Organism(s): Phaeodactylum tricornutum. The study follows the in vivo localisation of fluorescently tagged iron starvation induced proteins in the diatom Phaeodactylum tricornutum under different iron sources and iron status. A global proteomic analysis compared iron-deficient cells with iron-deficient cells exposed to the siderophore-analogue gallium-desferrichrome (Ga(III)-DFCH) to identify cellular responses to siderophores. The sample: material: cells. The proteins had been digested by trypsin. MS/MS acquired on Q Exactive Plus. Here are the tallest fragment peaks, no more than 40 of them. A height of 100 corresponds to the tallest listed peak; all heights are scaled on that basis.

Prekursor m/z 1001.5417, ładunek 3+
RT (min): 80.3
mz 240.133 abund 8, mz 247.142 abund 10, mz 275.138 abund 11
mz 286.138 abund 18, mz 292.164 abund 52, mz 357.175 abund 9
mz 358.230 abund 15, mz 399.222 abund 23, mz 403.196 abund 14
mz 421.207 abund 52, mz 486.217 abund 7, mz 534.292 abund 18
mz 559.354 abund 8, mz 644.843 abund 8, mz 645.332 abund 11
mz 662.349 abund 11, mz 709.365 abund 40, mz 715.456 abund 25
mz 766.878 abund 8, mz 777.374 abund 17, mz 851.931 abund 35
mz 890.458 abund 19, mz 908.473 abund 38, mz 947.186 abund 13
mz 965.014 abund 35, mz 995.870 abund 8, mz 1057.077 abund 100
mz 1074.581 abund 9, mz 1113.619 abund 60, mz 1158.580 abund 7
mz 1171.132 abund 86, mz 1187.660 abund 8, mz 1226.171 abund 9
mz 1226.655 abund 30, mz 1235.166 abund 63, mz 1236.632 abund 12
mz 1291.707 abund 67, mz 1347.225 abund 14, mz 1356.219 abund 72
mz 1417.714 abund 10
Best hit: YKELQDIIAILGIDELSEEDRLTVAR
Confidence in the match: 0.99
Mods: none | Calculated monoisotopic mass: 3001.5972 Da | Error: +2.0 ppm | Matched intensity: 95% | Backbone bonds with an ion: 15 of 25 | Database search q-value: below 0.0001 | Protein match: ATP synthase subunit beta, chloroplastic (atpB, A0T0D2) | Location: 382-407 | Measured neutral mass: 3001.603 Da | Order not shown by the fragments: I8-A9, G12-I13, L16-D20, L22-R26
Peak labels: y5 = 559.354, y6 = 715.456, y6²⁺ = 358.230, y11²⁺ = 644.843, y12 = 1417.714, y12²⁺ = 709.365, y13²⁺ = 766.878, y15²⁺ = 851.931, y16²⁺ = 908.473, y17²⁺ = 965.014, y19²⁺ = 1057.077, y20²⁺ = 1113.619, y21²⁺ = 1171.132, y22²⁺ = 1235.166, y23²⁺ = 1291.707, y24²⁺ = 1356.219, y25³⁺ = 947.186, b2 = 292.164, b3 = 421.207, b4 = 534.292, b5 = 662.349, b6 = 777.374, b7 = 890.458, b9 = 1074.581, b10 = 1187.660, y10-NH3 = 1158.580, y22-NH3²⁺ = 1226.655, y24-H2O²⁺ = 1347.225, b2-NH3 = 275.138, b3-H2O = 403.196, p-NH3³⁺ = 995.870, int(GID) = 286.138, int(LQD) = 357.175, int(LGID) = 399.222, int(ELQD) = 486.217